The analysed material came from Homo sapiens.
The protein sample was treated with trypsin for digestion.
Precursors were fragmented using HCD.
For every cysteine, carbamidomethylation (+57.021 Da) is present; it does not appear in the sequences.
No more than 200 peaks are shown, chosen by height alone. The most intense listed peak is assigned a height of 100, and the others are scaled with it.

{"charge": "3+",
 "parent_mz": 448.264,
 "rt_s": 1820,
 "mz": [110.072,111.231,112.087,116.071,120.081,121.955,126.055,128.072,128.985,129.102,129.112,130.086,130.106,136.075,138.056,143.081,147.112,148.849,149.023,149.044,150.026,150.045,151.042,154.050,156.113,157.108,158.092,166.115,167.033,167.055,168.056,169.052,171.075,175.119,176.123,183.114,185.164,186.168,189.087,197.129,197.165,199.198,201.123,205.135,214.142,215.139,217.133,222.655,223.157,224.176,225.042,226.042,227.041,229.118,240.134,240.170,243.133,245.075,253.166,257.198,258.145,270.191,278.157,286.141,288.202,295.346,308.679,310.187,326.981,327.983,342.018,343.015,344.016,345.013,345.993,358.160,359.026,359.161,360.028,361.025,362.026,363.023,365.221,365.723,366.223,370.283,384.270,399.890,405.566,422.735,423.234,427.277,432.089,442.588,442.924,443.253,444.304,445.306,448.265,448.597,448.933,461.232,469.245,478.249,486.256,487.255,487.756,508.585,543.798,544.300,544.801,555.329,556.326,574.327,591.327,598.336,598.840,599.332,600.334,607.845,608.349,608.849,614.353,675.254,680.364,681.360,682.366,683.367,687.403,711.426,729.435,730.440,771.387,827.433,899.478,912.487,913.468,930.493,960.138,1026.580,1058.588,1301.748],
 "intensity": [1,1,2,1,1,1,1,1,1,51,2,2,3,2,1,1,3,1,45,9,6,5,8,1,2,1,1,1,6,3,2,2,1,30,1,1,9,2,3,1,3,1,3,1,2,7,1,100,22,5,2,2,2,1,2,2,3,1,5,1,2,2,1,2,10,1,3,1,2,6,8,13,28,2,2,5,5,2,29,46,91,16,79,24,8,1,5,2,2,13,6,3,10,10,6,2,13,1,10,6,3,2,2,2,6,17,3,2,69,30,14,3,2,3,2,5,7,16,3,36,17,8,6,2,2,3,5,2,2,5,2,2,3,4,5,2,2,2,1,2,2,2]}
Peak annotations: 112.087 is R-NH3 immonium | 129.102 is b2 2+ | 129.112 is R immonium | 157.108 is y1-H2O | 158.092 is y1-NH3 | 166.115 is y2 2+ | 175.119 is y1 | 176.123 is y1 M+1 | 201.123 is internal-DL-CO | 214.142 is y3-NH3 2+ | 215.139 is internal-LE-CO | 222.655 is y3 2+ | 223.157 is y3 2+ M+1 | 229.118 is internal-DL | 240.170 is b2-NH3 | 243.133 is internal-LE | 245.075 is internal-ED | 257.198 is b2 | 270.191 is internal-LR | 286.141 is internal-DLG | 308.679 is y5 2+ | 358.160 is internal-LED | 359.161 is internal-LED M+1 | 365.221 is y6 2+ | 365.723 is y6 2+ M+1 | 366.223 is y6 2+ M+2 | 370.283 is b3 | 405.566 is y10 3+ | 422.735 is y7 2+ | 423.234 is y7 2+ M+1 | 427.277 is y3-NH3 | 442.588 is parent-NH3 3+ | 442.924 is parent-NH3 3+ M+1 | 444.304 is y3 | 445.306 is y3 M+1 | 448.265 is parent 3+ | 448.597 is parent 3+ M+1 | 448.933 is parent 3+ M+2 | 478.249 is y8-H2O 2+ | 486.256 is internal-KLED | 487.255 is y8 2+ | 487.756 is y8 2+ M+1 | 543.798 is y9 2+ | 544.300 is y9 2+ M+1 | 544.801 is y9 2+ M+2 | 598.336 is y5-H2O | 598.840 is y10-H2O 2+ | 607.845 is y10 2+ | 608.349 is y10 2+ M+1 | 608.849 is y10 2+ M+2 | 614.353 is b5 | 711.426 is y6-H2O | 729.435 is y6 | 730.440 is y6 M+1 | 827.433 is y7-NH3 | 899.478 is b8
Best candidate: KKLEDLGDLRR (confidence 0.99)
Calculated monoisotopic mass: 1341.7728 Da
Explained intensity: 58%
Protein match: Protein Hook homolog 3 (HOOK3, Q86VS8)
Order taken from the database: G7-D8